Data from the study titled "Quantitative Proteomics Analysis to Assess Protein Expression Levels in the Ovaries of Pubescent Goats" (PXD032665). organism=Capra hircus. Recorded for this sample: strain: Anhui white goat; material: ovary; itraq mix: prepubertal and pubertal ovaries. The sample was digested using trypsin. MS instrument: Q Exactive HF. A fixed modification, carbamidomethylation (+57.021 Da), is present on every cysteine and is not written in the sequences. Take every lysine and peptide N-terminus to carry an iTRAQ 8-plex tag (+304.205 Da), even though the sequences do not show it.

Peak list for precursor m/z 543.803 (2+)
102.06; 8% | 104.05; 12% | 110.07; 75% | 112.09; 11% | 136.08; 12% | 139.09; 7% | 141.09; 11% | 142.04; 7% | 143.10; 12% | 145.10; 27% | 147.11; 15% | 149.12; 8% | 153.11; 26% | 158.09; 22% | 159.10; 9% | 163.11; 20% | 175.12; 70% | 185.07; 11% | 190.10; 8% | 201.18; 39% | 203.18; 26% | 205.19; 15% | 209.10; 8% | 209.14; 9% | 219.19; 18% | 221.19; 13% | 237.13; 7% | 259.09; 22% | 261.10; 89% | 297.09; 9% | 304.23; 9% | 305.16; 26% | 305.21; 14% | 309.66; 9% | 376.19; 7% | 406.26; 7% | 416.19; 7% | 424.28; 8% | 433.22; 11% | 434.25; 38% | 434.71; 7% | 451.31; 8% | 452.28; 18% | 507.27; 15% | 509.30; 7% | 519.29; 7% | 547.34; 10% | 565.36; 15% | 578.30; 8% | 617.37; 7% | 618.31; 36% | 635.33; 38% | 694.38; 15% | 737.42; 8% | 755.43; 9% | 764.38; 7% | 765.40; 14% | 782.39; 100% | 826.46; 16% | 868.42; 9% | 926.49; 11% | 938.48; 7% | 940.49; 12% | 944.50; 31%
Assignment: FGAGGAFR, probability 0.98
Mods: only the fixed ones | Calculated mass: 1085.5925 Da | Share of listed intensity explained: 23% | Backbone bonds with an ion: 5 of 7 | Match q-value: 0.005 | Organism: Capra hircus | Precursor neutral mass: 1085.591 Da | Order not shown by the fragments: A6-F7
Ions assigned:
102.06; 8% ? | 104.05; 12% ? | 110.07; 75% ? | 112.09; 11% imm(R-NH3) | 136.08; 12% ? | 139.09; 7% ? | 141.09; 11% ? | 142.04; 7% ? | 143.10; 12% ? | 145.10; 27% ? | 147.11; 15% ? | 149.12; 8% ? | 153.11; 26% ? | 158.09; 22% y1-NH3 | 159.10; 9% ? | 163.11; 20% ? | 175.12; 70% y1 | 185.07; 11% ? | 190.10; 8% ? | 201.18; 39% ? | 203.18; 26% ? | 205.19; 15% ? | 209.10; 8% ? | 209.14; 9% ? | 219.19; 18% ? | 221.19; 13% ? | 237.13; 7% ? | 259.09; 22% ? | 261.10; 89% ? | 297.09; 9% ? | 304.23; 9% ? | 305.16; 26% y2-NH3 | 305.21; 14% cleaved tag | 309.66; 9% ? | 376.19; 7% y3-NH3 | 406.26; 7% ? | 416.19; 7% ? | 424.28; 8% a1 | 433.22; 11% y4-NH3 | 434.25; 38% ? | 434.71; 7% ? | 451.31; 8% ? | 452.28; 18% b1 | 507.27; 15% y5 | 509.30; 7% b2 | 519.29; 7% ? | 547.34; 10% ? | 565.36; 15% ? | 578.30; 8% y6 | 617.37; 7% ? | 618.31; 36% ? | 635.33; 38% y7 | 694.38; 15% b5 | 737.42; 8% ? | 755.43; 9% ? | 764.38; 7% ? | 765.40; 14% ? | 782.39; 100% ? | 826.46; 16% ? | 868.42; 9% ? | 926.49; 11% ? | 938.48; 7% ? | 940.49; 12% ? | 944.50; 31% ?